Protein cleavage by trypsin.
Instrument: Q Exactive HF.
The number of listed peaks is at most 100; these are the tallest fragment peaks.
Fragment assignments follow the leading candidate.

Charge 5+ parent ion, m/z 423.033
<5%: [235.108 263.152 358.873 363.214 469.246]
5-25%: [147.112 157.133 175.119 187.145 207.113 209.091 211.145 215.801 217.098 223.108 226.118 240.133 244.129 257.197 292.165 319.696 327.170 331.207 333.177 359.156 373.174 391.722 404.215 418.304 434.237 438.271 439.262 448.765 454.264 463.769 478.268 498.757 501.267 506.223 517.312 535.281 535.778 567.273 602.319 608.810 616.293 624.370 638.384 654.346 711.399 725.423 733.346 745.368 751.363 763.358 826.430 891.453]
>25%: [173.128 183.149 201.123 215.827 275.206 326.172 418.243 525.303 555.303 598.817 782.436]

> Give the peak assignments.
  147.11 y1 +K
  275.21 y2 +K
  438.27 y3 +Y
  525.30 y4 +S
  263.15 y4++
  638.38 y5 +I
  319.70 y5++
  725.42 y6 +S
  363.21 y6++
  782.44 y7 +G
  391.72 y7++
  506.22 b4
  763.36 b7 +SGL
  891.45 b8 +K
  608.81 b11++ +PID
  257.20 y2-H2O
  439.26 y8-H2O++
  373.17 b7-H2O++
  235.11 a2
  326.17 int(PID)
  359.16 int(DKD)
  454.26 int(KPID)

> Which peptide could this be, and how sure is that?
FDKDSGLKPIDIGSISYKK (near certain)

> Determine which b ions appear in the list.
b4, b7, b8 and b11.

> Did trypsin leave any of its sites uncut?
Total missed: 2 (after K3 and K18).

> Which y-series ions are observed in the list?
y1, y2, y3, y4, y5, y6 and y7.